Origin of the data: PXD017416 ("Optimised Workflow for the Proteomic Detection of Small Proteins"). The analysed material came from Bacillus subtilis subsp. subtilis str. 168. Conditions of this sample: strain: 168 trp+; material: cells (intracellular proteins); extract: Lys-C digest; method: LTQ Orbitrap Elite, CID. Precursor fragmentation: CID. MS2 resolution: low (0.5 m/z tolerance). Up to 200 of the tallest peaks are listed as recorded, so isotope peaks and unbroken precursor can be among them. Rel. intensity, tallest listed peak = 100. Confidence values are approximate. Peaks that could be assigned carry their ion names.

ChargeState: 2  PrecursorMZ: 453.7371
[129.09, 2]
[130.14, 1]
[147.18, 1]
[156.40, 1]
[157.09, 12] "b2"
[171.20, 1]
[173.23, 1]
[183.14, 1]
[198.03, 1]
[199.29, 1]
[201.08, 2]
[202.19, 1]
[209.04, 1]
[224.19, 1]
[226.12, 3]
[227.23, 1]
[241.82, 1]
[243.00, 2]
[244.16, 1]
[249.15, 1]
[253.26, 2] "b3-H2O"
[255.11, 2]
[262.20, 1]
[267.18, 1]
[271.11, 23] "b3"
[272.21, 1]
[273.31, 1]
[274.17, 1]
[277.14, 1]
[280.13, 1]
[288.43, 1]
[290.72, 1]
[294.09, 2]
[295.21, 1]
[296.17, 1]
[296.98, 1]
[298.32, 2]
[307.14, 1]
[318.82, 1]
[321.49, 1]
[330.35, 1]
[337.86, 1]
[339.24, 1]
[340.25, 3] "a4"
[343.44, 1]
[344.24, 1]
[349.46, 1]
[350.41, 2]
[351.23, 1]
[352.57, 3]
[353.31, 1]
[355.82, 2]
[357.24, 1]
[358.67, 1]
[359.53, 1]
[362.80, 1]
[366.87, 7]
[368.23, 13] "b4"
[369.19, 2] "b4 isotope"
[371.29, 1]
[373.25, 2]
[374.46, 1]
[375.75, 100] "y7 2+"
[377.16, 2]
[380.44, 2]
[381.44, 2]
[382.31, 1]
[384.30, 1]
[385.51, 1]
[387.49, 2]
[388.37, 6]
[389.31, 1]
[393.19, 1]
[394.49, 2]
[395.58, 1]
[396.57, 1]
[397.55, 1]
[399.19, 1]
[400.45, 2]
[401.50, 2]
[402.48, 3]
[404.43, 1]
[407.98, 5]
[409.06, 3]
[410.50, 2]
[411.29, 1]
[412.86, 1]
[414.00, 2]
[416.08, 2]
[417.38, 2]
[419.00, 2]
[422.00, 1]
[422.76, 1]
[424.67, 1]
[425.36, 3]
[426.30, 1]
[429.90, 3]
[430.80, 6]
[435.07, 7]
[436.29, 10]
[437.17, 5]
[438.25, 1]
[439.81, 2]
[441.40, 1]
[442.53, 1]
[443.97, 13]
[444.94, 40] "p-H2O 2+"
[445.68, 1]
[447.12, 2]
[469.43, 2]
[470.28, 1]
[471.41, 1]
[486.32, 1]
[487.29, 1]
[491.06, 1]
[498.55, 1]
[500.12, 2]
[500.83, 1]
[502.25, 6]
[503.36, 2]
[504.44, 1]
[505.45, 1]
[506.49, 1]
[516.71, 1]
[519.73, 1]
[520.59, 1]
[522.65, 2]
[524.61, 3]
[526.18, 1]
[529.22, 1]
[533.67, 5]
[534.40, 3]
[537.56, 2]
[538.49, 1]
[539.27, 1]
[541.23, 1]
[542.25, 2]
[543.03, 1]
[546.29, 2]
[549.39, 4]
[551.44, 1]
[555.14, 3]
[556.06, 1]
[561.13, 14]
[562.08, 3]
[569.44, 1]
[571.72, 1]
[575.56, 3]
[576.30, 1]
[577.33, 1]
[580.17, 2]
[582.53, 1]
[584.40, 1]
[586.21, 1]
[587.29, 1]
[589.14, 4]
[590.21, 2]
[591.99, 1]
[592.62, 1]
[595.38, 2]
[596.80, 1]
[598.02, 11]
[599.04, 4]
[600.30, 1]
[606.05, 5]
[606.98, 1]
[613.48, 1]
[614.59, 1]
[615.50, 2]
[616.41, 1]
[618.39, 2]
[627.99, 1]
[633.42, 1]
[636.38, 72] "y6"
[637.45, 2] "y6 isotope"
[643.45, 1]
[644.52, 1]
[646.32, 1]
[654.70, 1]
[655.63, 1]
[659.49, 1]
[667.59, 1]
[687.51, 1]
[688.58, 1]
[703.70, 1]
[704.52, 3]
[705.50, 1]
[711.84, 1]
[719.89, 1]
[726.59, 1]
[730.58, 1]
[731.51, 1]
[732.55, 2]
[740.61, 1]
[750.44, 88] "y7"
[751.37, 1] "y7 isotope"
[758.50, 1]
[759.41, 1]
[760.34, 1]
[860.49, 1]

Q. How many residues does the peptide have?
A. Peptide length = 9 residues.

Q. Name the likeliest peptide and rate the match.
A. GVNPTGSFK (prob. 99%)